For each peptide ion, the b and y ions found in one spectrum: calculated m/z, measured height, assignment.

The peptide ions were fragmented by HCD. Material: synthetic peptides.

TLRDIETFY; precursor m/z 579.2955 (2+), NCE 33
976.510 (540) b8
943.452 (50) y7
829.441 (1000) b7
728.394 (650) b6
599.351 (140) b5
486.267 (120) b4
430.197 (10) y3
415.224 (60) b7++
371.240 (50) b3
364.701 (20) b6++
329.150 (320) y2
215.139 (30) b2
182.081 (760) y1

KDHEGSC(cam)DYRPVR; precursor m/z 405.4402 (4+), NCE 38
619.783 (70) y10++
555.261 (140) y9++
526.751 (60) y8++
483.235 (90) y7++
403.219 (70) y6++
381.188 (40) b3
371.240 (370) y3
345.706 (1000) y5++
284.130 (10) b5++
274.187 (30) y2
264.174 (50) y4++
244.129 (20) b2
186.124 (20) y3++
175.119 (270) y1

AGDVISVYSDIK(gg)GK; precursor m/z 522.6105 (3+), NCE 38
1110.579 (210) y9
1023.547 (120) y8
924.479 (580) y7
761.415 (880) y6
674.383 (390) y5
559.356 (440) y4
543.277 (80) b6
456.245 (80) b5
446.272 (1000) y3
343.161 (290) b4
244.093 (830) b3
204.134 (230) y2
147.113 (70) y1
129.066 (260) b2

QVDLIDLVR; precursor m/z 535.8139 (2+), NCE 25
942.562 (40) y8
843.493 (570) y7
728.466 (130) y6
615.382 (730) y5
569.329 (20) b5
502.298 (1000) y4
456.245 (50) b4
422.250 (40) y7++
387.271 (170) y3
364.737 (40) y6++
343.161 (60) b3
308.195 (20) y5++
274.187 (100) y2
228.134 (230) b2
175.119 (120) y1